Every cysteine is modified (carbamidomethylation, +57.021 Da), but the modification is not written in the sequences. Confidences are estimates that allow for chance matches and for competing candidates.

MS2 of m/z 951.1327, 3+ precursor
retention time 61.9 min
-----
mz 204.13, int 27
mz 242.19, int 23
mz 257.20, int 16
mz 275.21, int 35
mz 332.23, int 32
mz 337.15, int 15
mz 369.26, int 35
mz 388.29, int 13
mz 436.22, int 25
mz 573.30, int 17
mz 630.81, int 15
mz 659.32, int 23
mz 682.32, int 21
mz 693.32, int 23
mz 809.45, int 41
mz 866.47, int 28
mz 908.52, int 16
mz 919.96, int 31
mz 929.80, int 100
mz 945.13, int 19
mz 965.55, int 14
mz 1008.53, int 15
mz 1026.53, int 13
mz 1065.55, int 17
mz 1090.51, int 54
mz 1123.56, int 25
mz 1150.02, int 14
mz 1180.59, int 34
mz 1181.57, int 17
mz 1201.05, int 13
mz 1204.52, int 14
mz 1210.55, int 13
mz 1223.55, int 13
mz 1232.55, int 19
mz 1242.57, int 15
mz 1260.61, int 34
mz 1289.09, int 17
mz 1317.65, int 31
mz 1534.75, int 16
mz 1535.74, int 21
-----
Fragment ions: none made
Best hit: no peptide assigned

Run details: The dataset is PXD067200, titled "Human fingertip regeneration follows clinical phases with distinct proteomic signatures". This sample is of Homo sapiens origin. Sample conditions: material: wound fluid; clinical group: fingertip amputation wound; treatment: silicone finger cap. The protease used was trypsin. Spectrometer: Q Exactive HF.